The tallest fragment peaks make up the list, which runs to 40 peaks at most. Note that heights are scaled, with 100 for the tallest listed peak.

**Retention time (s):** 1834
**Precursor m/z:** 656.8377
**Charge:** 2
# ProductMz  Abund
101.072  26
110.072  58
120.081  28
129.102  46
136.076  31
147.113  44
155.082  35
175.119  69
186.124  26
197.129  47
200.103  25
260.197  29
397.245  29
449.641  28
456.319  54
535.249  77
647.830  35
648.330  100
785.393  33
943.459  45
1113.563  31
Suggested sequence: QAGLGTHLSGSER
Estimated confidence: 99%
Mods: none | Monoisotopic mass: 1311.6531 Da | Intensity explained: 56% | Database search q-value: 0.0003 | Species: Equus caballus | Residues whose order the peaks leave open: Q1-A2, G3-L4, G5-T6, S9-E12
Identified fragments:
101.072 → a(1)
110.072 → H immonium
175.119 → y(1)
200.103 → b(2)
535.249 → y(5)
647.830 → parent-H2O²⁺
648.330 → y(6)
785.393 → y(7)
943.459 → y(9)
1113.563 → y(11)

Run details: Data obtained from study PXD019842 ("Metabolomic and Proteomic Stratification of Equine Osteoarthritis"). The origin of the sample is Equus caballus. Peptides were generated by digestion with trypsin. Instrument: Q Exactive.